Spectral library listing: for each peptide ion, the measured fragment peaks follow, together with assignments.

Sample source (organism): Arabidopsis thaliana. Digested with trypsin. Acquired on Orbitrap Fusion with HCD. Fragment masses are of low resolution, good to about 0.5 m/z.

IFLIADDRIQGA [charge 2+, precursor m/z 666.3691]
227.15	72	?
228.11	29	?
233.12	642	a2+
234.00	83	?
244.13	22	?
244.97	19	?
257.11	33	y3-H2O+
258.01	27	?
261.10	912	b2+
262.03	153	?
272.22	21	?
274.14	23	?
275.13	20	y3+
283.12	20	?
298.19	22	?
329.20	41	?
332.24	33	?
373.26	25	?
374.22	360	b3+
375.18	56	b3+ iso1
441.16	29	?
445.19	52	?
459.27	42	a4+
487.34	25	b4+
544.27	86	y5+
571.34	28	?
642.35	25	y6-NH3+
659.42	338	y6+
660.50	86	y6+ iso1
699.26	40	?
757.31	23	y7-NH3+
759.31	19	?
774.36	283	y7+
775.29	122	y7+ iso1
776.07	22	?
812.36	36	?
827.42	24	y8-H2O+
828.43	40	y8-NH3+
844.96	53	?
845.40	999	y8+
846.46	495	y8+ iso1
848.27	39	?
869.48	21	?
887.46	39	?
925.35	28	?
926.54	27	?
935.44	26	?
940.40	19	y9-H2O+
941.44	22	y9-NH3+
944.49	51	b8+
945.61	22	b8+ iso1
958.45	698	y9+
959.42	323	y9+ iso1
960.36	49	?
986.51	19	?
1029.61	34	a9+
1054.49	21	y10-NH3+
1057.43	59	b9+
1071.59	569	y10+
1072.68	417	y10+ iso1
1074.45	20	?
1185.75	22	b10+
1218.65	92	y11+
1219.64	61	y11+ iso1
P(correct): 0.99

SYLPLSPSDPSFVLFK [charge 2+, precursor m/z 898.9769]
201.08	87	?
211.15	608	?
212.15	114	?
223.13	818	a2+
224.07	102	?
228.17	87	?
251.07	725	b2+
252.17	83	?
280.09	142	?
294.23	198	y2+
298.16	798	?
299.13	166	?
300.09	77	?
332.24	67	?
364.20	123	b3+
387.17	120	?
403.30	80	?
407.40	129	y3+
431.23	130	?
432.32	86	?
461.26	121	b4+
506.35	78	y4+
544.26	107	?
546.48	86	?
548.24	69	?
568.75	185	y10++
569.36	178	?
597.40	169	?
603.29	95	?
603.84	145	?
612.55	344	y11++
613.44	150	?
631.27	89	?
633.29	65	a6+
691.46	66	?
708.68	155	?
717.33	238	y13++
718.21	552	?
730.40	180	a7+
731.28	94	?
774.39	85	?
817.60	108	?
837.53	999	y7+
838.53	588	y7+ iso1
839.48	133	?
843.35	98	?
930.39	86	?
952.53	98	y8+
953.46	65	y8+ iso1
1027.52	119	?
1039.60	139	y9+
1040.63	92	y9+ iso1
1136.62	966	y10+
1137.59	836	y10+ iso1
1138.53	355	?
1139.44	94	?
1140.47	73	?
1141.53	64	?
1223.62	620	y11+
1224.63	501	y11+ iso1
1225.57	232	?
1336.72	167	y12+
1337.75	94	y12+ iso1
1338.77	75	?
P(correct): 0.99